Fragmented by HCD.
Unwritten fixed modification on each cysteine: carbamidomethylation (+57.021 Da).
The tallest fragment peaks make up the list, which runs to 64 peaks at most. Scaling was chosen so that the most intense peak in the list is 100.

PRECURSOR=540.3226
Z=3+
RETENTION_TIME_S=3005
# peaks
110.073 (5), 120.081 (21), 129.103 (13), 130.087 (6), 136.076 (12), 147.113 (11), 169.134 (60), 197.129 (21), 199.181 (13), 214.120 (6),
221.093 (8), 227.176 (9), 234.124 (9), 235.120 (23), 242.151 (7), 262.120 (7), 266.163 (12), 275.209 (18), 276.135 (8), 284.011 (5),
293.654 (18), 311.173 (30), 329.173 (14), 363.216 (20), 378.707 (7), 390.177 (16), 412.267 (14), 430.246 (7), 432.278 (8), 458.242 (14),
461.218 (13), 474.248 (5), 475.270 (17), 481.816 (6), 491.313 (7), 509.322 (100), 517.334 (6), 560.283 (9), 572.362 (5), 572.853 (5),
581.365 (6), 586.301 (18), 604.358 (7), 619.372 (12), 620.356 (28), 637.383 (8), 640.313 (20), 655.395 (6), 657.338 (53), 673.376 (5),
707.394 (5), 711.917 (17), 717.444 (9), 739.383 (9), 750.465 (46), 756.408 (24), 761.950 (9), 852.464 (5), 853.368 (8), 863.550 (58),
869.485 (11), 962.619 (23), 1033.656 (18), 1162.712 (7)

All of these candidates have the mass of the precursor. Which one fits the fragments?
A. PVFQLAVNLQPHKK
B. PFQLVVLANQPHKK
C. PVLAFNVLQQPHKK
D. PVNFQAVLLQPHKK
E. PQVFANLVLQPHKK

D - PVNFQAVLLQPHKK.

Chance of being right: 99%
Fragment matches:
147.11  y1
275.21  y2
412.27  y3
509.32  y4
637.38  y5
750.47  y6
863.55  y7
432.28  y7^2
962.62  y8
481.82  y8^2
1033.66  y9
517.33  y9^2
581.37  y10^2
711.92  y12^2
197.13  b2
311.17  b3
458.24  b4
586.30  b5
657.34  b6
756.41  b7
869.49  b8
129.10  y1-H2O
130.09  y1-NH3
491.31  y4-H2O
620.36  y5-NH3
572.85  y10-NH3^2
640.31  b6-NH3
739.38  b7-NH3
852.46  b8-NH3
169.13  a2
430.25  a4
199.18  internal LL-CO
214.12  internal VN
227.18  internal LL
234.12  internal NF-CO
235.12  internal PH
242.15  internal LQ
262.12  internal NF
266.16  internal HK
276.14  internal FQ
363.22  internal PHK
390.18  internal NFQ
461.22  internal NFQA
110.07  immonium H
120.08  immonium F